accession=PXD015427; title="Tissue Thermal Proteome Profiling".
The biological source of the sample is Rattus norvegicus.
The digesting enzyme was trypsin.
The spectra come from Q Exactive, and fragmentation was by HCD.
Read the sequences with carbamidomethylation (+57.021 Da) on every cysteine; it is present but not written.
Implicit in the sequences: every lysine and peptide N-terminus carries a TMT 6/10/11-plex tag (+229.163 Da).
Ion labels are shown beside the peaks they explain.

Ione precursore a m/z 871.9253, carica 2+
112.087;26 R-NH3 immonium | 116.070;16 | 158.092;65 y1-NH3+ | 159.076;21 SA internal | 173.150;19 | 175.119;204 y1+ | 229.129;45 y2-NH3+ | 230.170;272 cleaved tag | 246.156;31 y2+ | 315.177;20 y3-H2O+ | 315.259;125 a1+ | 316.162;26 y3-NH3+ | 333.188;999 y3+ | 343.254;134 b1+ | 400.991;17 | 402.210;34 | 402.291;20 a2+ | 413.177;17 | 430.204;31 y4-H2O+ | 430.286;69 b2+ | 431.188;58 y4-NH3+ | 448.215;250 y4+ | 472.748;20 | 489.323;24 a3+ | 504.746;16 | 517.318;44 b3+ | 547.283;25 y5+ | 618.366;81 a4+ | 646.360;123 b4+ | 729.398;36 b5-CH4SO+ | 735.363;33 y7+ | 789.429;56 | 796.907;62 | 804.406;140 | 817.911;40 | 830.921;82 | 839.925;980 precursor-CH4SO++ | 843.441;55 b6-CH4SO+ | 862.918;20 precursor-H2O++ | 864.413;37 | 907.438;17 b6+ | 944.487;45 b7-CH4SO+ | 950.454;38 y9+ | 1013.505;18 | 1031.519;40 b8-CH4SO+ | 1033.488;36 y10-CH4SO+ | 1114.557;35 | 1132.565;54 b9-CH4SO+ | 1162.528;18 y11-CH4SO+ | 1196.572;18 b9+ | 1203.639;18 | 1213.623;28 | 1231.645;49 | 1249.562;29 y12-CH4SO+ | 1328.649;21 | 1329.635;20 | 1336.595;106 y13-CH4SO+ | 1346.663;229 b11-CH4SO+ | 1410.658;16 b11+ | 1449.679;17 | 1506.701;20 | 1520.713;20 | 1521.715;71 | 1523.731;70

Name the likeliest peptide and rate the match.
LSSEM(ox)NTSTVN(deam)SAR (0.99)

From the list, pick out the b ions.
b1, b2, b3, b4, b6, b9 and b11.